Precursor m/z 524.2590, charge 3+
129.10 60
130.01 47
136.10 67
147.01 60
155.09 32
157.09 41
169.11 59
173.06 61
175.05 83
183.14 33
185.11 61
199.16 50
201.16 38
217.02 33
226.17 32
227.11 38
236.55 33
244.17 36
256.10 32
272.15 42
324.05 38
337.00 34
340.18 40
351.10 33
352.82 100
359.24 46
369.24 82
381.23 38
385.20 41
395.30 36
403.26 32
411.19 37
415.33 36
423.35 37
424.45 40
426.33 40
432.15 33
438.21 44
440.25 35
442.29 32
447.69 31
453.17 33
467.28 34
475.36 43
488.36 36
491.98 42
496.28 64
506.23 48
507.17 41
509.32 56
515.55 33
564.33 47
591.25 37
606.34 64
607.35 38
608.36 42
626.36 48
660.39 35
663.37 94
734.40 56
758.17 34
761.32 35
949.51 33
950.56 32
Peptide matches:
1) LSEGPAALAGPAS[Phospho]PPR (very strong)
PTMs: phosphorylation on S13; Formula: C65H108N19O24P; Precursor error: -0.0 ppm; Intensity explained: 22%; Cleavages seen: 6 of 15; Order taken from the database: L1-S2, E3-A7, L8-A9, G10-S13
Marked peaks: 175.05 -> y1 +R, 272.15 -> y2 +P, 369.24 -> y3 +P, 761.32 -> y7, 201.16 -> b2 +LS, 626.36 -> b7, 438.21 -> y4-98, 606.34 -> y6-98, 663.37 -> y7-98, 173.06 -> a2, 491.98 -> p-98^3+

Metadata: Organism: Mus musculus. For these measurements the instrument was Orbitrap Fusion Lumos. Fragment m/z values are accurate only to about 0.5.